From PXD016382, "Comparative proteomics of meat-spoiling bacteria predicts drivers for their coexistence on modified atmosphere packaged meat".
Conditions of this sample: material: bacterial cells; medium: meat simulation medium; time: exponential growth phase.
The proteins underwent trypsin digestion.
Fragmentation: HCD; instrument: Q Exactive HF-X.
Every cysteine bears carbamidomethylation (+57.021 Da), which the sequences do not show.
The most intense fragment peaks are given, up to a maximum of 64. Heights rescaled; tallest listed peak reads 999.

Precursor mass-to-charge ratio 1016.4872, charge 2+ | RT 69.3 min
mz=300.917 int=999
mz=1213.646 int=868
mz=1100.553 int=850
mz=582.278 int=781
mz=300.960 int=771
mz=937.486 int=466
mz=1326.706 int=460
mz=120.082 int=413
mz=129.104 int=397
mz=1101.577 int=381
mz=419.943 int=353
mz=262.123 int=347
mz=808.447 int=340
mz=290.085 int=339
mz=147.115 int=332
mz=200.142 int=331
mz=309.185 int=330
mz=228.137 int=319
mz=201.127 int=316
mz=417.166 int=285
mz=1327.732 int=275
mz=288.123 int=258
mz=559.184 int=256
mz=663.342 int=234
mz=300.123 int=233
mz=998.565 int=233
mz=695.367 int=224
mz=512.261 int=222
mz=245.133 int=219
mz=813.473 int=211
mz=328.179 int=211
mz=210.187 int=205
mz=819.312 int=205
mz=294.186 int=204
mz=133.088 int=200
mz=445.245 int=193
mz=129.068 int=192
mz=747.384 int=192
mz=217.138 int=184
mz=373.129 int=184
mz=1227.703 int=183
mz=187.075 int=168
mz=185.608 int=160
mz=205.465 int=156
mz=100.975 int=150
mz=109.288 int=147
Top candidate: ECTGEEILYELICQFK
Est. probability: 0.99
Other possibilities: none
Modifications: only the fixed ones | Calculated mass: 2030.9329 Da | Precursor error: +13.2 ppm | Intensity explained: 46% | Backbone bonds with an ion: 10 of 15 | Observed mass: 2030.960 Da | Residues whose order the peaks leave open: E1-C2, T3-E6, C13-Q14
Explained peaks: 120.08 -> Imm-F, 129.10 -> y1-H2O, 147.12 -> y1, 288.12 -> int(TGE), 290.09 -> b2, 294.19 -> y2, 373.13 -> b3-H2O, 417.17 -> int(TGEE), 559.18 -> b5-H2O, 582.28 -> y4, 695.37 -> y5, 808.45 -> y6, 819.31 -> b7, 937.49 -> y7, 1100.55 -> y8, 1213.65 -> y9, 1326.71 -> y10